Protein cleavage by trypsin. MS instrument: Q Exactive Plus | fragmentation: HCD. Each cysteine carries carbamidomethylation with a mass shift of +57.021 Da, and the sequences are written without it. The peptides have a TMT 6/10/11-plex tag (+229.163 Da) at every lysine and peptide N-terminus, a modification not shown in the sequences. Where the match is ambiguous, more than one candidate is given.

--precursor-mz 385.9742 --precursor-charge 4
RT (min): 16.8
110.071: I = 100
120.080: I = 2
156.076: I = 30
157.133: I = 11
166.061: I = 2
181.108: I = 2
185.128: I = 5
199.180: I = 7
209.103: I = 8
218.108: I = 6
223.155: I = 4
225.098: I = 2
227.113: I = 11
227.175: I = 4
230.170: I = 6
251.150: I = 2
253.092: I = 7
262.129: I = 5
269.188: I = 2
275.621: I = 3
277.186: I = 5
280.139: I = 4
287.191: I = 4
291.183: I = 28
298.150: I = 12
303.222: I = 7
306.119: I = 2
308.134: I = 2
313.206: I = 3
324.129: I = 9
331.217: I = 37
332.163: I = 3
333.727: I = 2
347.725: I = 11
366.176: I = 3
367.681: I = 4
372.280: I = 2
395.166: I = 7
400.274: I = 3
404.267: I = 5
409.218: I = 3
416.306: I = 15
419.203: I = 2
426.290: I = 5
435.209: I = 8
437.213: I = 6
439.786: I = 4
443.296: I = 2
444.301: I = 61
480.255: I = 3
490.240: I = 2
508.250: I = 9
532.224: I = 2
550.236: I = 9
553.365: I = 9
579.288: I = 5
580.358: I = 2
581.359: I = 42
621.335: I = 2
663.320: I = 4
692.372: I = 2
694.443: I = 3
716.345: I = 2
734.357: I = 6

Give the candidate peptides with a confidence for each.
- TIHILAIDHAAH: very strong

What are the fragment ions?
ion	m/z
Imm-H	110.07
y1	156.08
LA-CO internal	157.13
LA internal	185.13
IL-CO internal	199.18
y2-H2O	209.10
y4 2+	218.11
IH-CO internal	223.16
DH-CO internal	225.10
y2	227.11
IL internal	227.18
tag ion	230.17
IH internal	251.15
DH internal	253.09
y5 2+	275.62
y3-H2O	280.14
b3 2+	291.18
y3	298.15
a1	303.22
DHA internal	324.13
b1	331.22
y6 2+	332.16
b4 2+	347.73
IDH internal	366.18
y7 2+	367.68
DHAA internal	395.17
b5 2+	404.27
a2	416.31
b2-H2O	426.29
y4	435.21
AIDH internal	437.21
b6 2+	439.79
b2	444.30
y5-H2O	532.22
y5	550.24
a3	553.37
b3	581.36
y6	663.32
b4	694.44
y7-H2O	716.35
y7	734.36

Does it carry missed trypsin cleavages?
No missed cleavages.

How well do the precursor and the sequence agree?
By calculation the m/z is 385.9754, which means an error of -3.1 ppm.